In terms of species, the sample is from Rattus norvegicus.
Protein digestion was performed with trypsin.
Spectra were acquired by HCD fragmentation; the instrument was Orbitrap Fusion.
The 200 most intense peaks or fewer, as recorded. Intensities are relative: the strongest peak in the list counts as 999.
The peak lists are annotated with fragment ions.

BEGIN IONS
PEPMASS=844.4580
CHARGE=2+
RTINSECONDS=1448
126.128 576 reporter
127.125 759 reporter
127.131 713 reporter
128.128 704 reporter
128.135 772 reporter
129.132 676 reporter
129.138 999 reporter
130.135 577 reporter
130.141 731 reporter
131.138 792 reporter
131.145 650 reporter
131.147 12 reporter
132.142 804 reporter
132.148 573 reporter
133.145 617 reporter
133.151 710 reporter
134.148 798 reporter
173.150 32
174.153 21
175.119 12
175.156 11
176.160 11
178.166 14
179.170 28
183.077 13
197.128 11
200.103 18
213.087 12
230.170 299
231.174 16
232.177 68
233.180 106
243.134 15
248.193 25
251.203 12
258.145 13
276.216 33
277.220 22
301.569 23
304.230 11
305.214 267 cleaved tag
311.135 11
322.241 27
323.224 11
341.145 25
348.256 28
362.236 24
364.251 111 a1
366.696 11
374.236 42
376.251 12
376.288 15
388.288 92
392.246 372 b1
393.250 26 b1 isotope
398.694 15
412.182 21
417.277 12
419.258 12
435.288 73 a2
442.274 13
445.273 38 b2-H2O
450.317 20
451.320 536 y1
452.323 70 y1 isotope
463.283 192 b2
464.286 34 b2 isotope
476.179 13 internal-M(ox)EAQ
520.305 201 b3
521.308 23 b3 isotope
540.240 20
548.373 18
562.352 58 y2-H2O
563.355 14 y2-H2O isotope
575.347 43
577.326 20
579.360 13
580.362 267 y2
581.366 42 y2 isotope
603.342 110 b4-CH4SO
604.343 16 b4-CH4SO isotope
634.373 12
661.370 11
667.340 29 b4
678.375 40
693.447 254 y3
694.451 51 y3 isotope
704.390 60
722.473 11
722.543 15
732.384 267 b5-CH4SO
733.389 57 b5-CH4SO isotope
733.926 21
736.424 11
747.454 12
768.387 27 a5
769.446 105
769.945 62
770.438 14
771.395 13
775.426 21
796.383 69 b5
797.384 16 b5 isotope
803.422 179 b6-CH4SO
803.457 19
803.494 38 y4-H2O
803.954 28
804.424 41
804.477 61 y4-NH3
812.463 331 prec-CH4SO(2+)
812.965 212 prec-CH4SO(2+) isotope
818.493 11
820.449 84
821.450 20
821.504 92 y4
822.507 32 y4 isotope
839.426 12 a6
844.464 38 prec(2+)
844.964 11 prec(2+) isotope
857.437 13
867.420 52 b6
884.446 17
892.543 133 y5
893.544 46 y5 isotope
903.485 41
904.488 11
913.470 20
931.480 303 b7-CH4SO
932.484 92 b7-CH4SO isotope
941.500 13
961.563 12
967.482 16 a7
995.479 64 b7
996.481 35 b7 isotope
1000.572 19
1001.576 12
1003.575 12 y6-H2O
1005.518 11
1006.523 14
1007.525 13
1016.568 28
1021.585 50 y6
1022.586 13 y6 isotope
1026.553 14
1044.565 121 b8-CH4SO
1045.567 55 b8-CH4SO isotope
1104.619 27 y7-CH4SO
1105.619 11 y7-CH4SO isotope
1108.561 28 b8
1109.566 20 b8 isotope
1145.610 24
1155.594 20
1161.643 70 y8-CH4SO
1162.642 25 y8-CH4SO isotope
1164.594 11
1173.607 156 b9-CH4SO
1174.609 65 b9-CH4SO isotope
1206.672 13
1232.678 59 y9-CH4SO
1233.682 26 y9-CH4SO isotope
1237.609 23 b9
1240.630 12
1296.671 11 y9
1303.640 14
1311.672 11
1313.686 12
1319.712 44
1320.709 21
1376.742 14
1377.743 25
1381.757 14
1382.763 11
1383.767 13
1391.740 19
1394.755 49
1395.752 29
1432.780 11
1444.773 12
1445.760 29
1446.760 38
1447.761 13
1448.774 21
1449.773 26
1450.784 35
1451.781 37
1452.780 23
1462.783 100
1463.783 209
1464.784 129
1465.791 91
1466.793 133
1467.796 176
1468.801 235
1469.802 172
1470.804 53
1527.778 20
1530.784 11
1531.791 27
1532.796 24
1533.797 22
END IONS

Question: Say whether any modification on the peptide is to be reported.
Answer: Yes. Reportable: a TMTpro tag on the N-terminus, oxidation on M4 and a TMTpro tag on K10.

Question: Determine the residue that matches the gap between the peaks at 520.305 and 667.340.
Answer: That is a gap of 147.035, so it matches methionine (M) with oxidation (residue mass 147.035).

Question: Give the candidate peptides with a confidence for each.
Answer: (tmtpro)-SAGM(ox)EAQLEK(tmtpro) (prob. 0.90)

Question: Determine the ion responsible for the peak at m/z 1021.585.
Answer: m/z 1021.585 = y6; the last 6 residues (EAQLEK), charge 1+.

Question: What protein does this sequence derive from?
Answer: Cortactin-binding protein 2 (Cttnbp2, Q2IBD4), residues 219 to 228.

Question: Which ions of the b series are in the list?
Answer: b1, b2, b3, b4, b5, b6, b7, b8 and b9.

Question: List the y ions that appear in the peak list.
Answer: y1, y2, y3, y4, y5, y6 and y9.